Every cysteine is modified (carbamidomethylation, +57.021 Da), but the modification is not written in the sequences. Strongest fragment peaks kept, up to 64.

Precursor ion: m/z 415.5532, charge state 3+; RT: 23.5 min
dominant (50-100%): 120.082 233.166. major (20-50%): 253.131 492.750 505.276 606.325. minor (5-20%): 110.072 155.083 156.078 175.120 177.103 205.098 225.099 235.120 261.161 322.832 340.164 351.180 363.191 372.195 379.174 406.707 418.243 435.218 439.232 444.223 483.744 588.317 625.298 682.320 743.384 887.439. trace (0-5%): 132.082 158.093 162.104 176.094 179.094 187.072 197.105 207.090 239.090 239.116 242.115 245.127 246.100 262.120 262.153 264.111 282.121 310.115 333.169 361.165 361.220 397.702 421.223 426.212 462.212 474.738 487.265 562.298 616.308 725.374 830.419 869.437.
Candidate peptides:
1. FIPGSHTSGVSR: 99%
Formula: C54H85N17O17
Calculated mass: 1243.6309 Da
Mass error: +5.5 ppm
Explained intensity: 71%
Backbone bonds with an ion: 10 of 11
Species: Homo sapiens
Residues whose order the peaks leave open: F1-I2
Explained peaks: {"110.072": "H immonium", "120.082": "F immonium", "155.083": "internal PG", "158.093": "y1-17", "175.120": "y1", "197.105": "internal SH-28", "207.090": "internal SH-18", "225.099": "internal SH", "233.166": "a2", "239.116": "internal HT", "242.115": "internal PGS", "245.127": "y2-17", "261.161": "b2", "262.153": "y2", "264.111": "internal GSH-18", "282.121": "internal GSH", "361.220": "y3", "363.191": "y7-18(2+)", "372.195": "y7(2+)", "379.174": "internal PGSH", "406.707": "y8-18(2+)", "418.243": "y4", "435.218": "y9-18(2+)", "444.223": "y9(2+)", "483.744": "y10-18(2+)", "487.265": "y5-18", "492.750": "y10(2+)", "505.276": "y5", "588.317": "y6-18", "606.325": "y6", "725.374": "y7-18", "743.384": "y7", "830.419": "y8", "887.439": "y9"}

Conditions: The sample analysed here came from Homo sapiens. MS/MS fragmentation: HCD.